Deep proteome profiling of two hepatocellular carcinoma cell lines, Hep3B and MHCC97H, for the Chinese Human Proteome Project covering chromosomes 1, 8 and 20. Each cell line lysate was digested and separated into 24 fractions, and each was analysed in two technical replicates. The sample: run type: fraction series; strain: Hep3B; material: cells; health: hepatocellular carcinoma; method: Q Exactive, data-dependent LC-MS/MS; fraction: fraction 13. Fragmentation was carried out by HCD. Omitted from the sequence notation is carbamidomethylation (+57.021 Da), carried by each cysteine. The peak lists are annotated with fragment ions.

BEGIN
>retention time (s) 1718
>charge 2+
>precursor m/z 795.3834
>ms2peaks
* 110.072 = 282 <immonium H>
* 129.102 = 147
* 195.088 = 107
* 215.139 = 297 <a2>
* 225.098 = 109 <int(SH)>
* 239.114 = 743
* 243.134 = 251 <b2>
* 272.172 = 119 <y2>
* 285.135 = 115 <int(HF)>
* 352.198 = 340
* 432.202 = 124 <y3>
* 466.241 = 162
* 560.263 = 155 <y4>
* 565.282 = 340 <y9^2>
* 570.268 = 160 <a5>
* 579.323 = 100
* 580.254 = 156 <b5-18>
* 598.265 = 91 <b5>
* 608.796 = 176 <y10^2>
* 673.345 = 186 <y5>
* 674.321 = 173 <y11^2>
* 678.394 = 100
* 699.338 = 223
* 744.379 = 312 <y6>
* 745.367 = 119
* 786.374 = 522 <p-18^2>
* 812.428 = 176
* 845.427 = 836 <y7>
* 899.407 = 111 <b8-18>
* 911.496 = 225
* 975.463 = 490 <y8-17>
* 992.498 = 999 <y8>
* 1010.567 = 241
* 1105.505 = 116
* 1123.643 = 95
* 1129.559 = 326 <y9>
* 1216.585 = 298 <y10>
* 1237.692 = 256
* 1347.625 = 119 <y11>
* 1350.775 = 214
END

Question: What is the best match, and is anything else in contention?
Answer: EIMSHFTALQCPR - confident, 99%

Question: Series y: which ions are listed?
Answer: y2, y3, y4, y5, y6, y7, y8, y9, y10 and y11.

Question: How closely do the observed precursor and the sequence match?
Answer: The calculated m/z comes out at 795.3818, for an error of +2.0 ppm.

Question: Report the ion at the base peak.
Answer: The signal at m/z 992.498 corresponds to y8, namely the last 8 residues (FTALQCPR), charge 1+.